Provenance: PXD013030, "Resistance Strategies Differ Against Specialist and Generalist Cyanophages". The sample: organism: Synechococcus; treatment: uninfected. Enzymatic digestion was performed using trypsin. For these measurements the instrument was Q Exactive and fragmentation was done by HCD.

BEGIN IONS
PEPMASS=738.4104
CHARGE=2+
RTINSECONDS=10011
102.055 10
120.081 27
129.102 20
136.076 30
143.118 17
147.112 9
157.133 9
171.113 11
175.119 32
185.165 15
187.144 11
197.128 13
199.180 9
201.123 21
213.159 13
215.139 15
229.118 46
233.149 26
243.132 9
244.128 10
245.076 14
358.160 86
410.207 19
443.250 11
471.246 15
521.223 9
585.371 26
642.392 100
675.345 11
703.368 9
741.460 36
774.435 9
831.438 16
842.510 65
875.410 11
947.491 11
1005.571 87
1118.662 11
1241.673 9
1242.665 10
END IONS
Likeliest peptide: LDEIYTVGPITVR, very strong, 99%
Chemical formula: C67H110N16O21
Theoretical neutral mass: 1474.8031 Da
Error: +2.1 ppm
Backbone bonds with an ion: 8 of 12
Observed mass: 1474.806 Da
Labelled peaks:
ion	m/z
Imm-E	102.055
Imm-Y	136.076
y1+	175.119
internal-IT-CO	187.144
internal-IT-H2O	197.128
a2+	201.123
internal-IT	215.139
b2+	229.118
internal-EI	243.132
internal-DE	245.076
b3+	358.160
a4+	443.250
b4+	471.246
internal-DEIY	521.223
y5+	585.371
y6+	642.392
y7+	741.460
y8+	842.510
y9+	1005.571
y10+	1118.662